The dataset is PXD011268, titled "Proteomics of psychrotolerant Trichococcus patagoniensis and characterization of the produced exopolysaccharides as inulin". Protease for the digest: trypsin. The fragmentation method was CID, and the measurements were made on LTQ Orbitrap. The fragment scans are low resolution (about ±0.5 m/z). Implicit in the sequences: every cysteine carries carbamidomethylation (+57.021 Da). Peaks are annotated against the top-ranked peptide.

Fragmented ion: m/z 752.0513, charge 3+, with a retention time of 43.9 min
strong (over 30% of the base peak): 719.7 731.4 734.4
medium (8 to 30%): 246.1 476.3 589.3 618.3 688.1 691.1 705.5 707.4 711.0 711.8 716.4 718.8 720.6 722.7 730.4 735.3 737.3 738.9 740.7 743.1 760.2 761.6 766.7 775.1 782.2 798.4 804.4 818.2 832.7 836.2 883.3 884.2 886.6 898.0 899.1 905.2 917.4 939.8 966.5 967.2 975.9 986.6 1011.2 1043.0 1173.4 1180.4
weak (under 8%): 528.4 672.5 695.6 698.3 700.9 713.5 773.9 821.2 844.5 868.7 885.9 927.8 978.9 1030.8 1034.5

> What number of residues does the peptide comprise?
The peptide is 20 residues long.

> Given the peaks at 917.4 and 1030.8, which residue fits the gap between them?
The gap is 113.4, which matches leucine or isoleucine (L/I), residue mass 113.1.

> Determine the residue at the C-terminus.
Arginine (R).

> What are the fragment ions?
618.3 = y5, 705.5 = y6, 738.9 = y13²⁺, 804.4 = y7, 883.3 = y16²⁺, 917.4 = y8, 967.2 = b18-H2O²⁺, 975.9 = b18²⁺, 1030.8 = y9

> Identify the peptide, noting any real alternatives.
  DFILTTSPSM(ox)DILVSSNLER, confident, 99%

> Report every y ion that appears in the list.
y5, y6, y7, y8, y9, y13 and y16.

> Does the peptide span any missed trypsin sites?
The peptide contains none.

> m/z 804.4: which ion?
You are looking at y7 at m/z 804.4, which corresponds to the last 7 residues (VSSNLER), charge 1+.